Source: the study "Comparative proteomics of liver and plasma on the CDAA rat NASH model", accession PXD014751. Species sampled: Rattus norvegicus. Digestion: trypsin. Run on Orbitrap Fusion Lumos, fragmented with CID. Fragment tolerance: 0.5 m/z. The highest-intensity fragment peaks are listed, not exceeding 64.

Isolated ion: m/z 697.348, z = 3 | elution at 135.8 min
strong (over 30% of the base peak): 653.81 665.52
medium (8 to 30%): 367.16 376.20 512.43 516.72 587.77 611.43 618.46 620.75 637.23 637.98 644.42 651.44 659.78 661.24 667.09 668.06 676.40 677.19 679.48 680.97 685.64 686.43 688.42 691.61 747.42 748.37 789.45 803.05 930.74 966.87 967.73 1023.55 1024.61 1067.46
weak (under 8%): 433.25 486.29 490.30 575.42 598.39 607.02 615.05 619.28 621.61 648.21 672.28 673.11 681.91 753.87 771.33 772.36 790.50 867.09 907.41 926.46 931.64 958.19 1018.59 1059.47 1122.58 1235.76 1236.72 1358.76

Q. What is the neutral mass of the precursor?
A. Neutral mass = 3 × (m/z − 1.00728) = 2089.022 Da.

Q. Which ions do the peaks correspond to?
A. [(486.29, "y_4"), (490.30, "b_2"), (512.43, "y_9(2+)"), (587.77, "b_12(3+)"), (618.46, "b_3"), (620.75, "b_13(3+)"), (651.44, "b_8(2+)"), (653.81, "b_14(3+)"), (672.28, "y_11(2+)"), (691.61, "p-H2O(3+)"), (747.42, "b_4"), (789.45, "y_7"), (790.50, "y_7 M+1"), (803.05, "b_11(2+)"), (907.41, "b_5"), (926.46, "y_8"), (930.74, "b_13(2+)"), (1023.55, "y_9"), (1024.61, "y_9 M+1"), (1067.46, "b_6")]

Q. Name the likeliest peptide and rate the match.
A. [+229.1629]-LFQEC[+57.0215]C[+57.0215]PHSTDRVVL
Estimated confidence: firm, 99%

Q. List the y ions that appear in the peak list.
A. y4, y7, y8, y9 and y11.